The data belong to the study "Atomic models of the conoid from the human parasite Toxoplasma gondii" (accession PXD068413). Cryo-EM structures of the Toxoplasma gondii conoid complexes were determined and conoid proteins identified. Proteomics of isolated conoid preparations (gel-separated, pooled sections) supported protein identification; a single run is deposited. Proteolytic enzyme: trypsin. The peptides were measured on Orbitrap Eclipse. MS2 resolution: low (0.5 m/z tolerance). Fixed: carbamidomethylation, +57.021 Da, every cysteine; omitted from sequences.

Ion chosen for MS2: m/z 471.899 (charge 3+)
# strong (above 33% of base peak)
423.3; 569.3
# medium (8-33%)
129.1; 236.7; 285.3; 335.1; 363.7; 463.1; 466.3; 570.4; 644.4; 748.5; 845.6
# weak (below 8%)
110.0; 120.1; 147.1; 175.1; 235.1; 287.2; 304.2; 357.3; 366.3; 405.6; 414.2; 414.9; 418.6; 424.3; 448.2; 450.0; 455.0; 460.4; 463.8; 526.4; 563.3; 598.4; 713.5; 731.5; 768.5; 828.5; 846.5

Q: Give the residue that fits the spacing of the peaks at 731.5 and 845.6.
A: For a gap of 114.1, the match is asparagine (N), with residue mass 114.0.

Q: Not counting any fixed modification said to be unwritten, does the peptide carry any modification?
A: None.

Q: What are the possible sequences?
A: FRKPDSNPHCR - 0.99

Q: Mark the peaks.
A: b(7) 2+ or y(10) 3+ at 423.3; y(4) at 569.3; y(4) 2+ at 285.3; b(7) at 845.6; y(4) isotope at 570.4; parent-H2O 3+ at 466.3; y(2) at 335.1; b(8)-H2O 2+ at 463.1; y(3) 2+ at 236.7; b(5) at 644.4; y(1) at 175.1; b(7) isotope at 846.5; b(2)-NH3 at 287.2; b(7)-NH3 at 828.5; b(6) at 731.5; b(2) at 304.2; b(6) 2+ at 366.3; immonium H at 110.0; b(6)-H2O at 713.5

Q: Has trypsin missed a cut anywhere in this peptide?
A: 1 left uncut: after R2.

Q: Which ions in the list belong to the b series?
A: b2, b5, b6 and b7.